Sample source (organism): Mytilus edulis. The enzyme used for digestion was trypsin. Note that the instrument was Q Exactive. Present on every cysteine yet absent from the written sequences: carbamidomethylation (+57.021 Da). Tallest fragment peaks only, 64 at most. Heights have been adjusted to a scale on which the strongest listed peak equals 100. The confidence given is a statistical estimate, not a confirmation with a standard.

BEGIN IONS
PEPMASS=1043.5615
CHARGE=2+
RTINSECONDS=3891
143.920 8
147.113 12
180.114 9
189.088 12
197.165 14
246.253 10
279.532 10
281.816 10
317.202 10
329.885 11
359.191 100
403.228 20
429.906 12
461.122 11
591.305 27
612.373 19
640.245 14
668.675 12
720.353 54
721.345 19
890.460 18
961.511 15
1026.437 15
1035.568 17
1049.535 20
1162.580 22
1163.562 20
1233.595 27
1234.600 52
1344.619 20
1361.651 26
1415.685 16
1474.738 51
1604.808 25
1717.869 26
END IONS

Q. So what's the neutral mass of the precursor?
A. Multiplying (m/z − 1.00728) by 2 gives a neutral mass of 2085.108 Da.

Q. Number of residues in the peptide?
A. Peptide length = 20 residues.

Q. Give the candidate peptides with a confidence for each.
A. {"KQLLELQANSAAVESTGQAK": "99%"}

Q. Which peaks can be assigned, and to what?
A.
147.113: y1
189.088: internal ST
403.228: y4
591.305: y6
612.373: b5
720.353: y7
890.460: y9
961.511: y10
1162.580: y12
1233.595: y13
1344.619: y14-NH3
1361.651: y14
1474.738: y15

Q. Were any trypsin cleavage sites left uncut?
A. 1 left uncut: after K1.

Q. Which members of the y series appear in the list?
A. y1, y4, y6, y7, y9, y10, y12, y13, y14 and y15.

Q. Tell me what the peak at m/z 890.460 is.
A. The peak at m/z 890.460 comes from y9, that is, the last 9 residues (AVESTGQAK), charge 1+.

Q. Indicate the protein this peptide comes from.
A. Major vault protein (MEDL_1285, A0A8S3PSE1), residues 695 to 714.